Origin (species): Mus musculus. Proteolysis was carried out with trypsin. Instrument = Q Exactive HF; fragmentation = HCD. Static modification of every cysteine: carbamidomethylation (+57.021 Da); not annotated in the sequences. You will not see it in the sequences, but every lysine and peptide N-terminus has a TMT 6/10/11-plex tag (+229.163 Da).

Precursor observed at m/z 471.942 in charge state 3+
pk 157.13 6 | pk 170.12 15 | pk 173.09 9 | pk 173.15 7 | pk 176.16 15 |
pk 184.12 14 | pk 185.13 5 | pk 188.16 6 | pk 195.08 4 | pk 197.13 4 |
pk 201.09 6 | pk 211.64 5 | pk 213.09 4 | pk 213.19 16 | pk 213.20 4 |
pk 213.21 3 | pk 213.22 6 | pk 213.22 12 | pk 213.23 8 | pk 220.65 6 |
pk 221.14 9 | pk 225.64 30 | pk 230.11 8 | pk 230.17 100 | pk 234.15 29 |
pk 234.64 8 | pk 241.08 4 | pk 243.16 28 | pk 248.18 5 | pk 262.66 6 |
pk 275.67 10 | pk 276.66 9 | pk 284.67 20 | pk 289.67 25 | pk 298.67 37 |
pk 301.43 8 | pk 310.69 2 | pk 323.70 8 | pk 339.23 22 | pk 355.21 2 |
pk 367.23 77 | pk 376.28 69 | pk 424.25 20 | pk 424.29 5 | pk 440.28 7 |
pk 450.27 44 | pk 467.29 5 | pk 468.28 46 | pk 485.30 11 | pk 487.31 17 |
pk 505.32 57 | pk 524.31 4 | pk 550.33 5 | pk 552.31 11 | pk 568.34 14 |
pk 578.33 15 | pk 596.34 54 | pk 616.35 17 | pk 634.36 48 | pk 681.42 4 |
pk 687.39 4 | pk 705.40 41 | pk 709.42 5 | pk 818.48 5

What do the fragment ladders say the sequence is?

Since the precursor at m/z 471.942 has charge 3+, its neutral mass is 1412.804 Da.

From a start of water plus a proton (19.018), the y ions read from the C-terminal end:
y1 376.28: +357.26 = K(+229.16)
y2 505.32: +129.04 = E
y3 634.36: +129.04 = E
y4 705.40: +71.04 = A
y5 818.48: +113.08 = L/I
Beyond the last y ion, up to the whole peptide (MH+): 595.33 = an unresolved gap

Start at 1.007 (a proton) and follow the b series from the N-terminus:
b1 367.23: +366.22 = H with the terminal +229.16
b2 468.28: +101.05 = T
b3 596.34: +128.06 = Q
b4 709.42: +113.08 = L/I

It matches HTQLAEEK, which is 1412.803 Da by calculation. The masses do not tell L from I, so that choice is not read from the ladders.

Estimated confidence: 99%
Annotation: 376.28 is y1 +K; 505.32 is y2 +E; 634.36 is y3 +E; 705.40 is y4 +A; 818.48 is y5 +L; 367.23 is b1 +H; 184.12 is b1²⁺; 468.28 is b2 +T; 234.64 is b2²⁺; 596.34 is b3 +Q; 298.67 is b3²⁺; 709.42 is b4 +L; 355.21 is b4²⁺; 487.31 is y2-H2O; 616.35 is y3-H2O; 687.39 is y4-H2O; 450.27 is b2-H2O; 225.64 is b2-H2O²⁺; 578.33 is b3-H2O; 289.67 is b3-H2O²⁺; 339.23 is a1; 440.28 is a2; 568.34 is a3; 681.42 is a4; 157.13 is int. LA-CO; 173.09 is int. AE-CO; 185.13 is int. LA; 201.09 is int. AE; 230.11 is int. TQ; 230.17 is tag ion